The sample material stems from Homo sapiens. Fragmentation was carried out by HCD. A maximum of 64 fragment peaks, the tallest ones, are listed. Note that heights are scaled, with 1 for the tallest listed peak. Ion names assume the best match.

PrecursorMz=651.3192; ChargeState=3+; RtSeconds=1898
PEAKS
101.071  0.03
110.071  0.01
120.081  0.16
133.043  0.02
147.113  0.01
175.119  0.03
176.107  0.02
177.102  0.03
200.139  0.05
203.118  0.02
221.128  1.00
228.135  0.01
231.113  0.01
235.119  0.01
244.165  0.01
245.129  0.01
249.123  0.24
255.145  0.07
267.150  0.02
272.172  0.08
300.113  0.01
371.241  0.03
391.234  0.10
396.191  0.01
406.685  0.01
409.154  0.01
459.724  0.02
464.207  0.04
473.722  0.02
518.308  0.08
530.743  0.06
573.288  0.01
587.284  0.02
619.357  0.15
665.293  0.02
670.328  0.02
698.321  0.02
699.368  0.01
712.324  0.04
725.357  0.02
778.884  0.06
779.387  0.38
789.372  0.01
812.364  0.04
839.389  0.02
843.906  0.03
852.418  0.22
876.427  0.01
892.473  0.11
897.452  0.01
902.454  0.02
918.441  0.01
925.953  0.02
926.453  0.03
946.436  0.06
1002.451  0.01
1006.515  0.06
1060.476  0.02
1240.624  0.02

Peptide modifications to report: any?
Yes (carbamidomethylation on C4 and carbamidomethylation on C10).

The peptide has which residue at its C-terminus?
R, that is, arginine.

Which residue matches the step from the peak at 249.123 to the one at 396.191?
The spacing of 147.068 matches phenylalanine (F), whose residue mass is 147.068.

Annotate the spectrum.
ion	m/z
H immonium	110.071
F immonium	120.081
C(cam) immonium	133.043
y1	175.119
int. NI-CO	200.139
a2	221.128
int. NI	228.135
b2-H2O	231.113
int. PH	235.119
b2	249.123
y2-NH3	255.145
y2	272.172
y3	371.241
b3	396.191
int. C[+57.0215]TF	409.154
int. FC[+57.0215]R	464.207
b7++	473.722
y4	518.308
b8++	530.743
b9++	587.284
y5	619.357
b5	712.324
y12++	778.884
y6	779.387
y13-NH3++	843.906
y13++	852.418
y7	892.473
a7	918.441
y14++	925.953
y14++ M+1	926.453
b7	946.436
y8	1006.515
b8	1060.476
y10	1240.624

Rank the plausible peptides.
TFFC[+57.0215]RPHNIC[+57.0215]TFVPR
Certainty: almost certain, 99%

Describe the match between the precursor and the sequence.
The mass error is +0.6 ppm, as the calculated m/z is 651.3188.

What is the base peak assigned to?
Peak at m/z 221.128, assigned a2: the first 2 residues (TF), charge 1+, minus CO.

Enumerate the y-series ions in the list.
y1, y2, y3, y4, y5, y6, y7, y8, y10, y12, y13 and y14.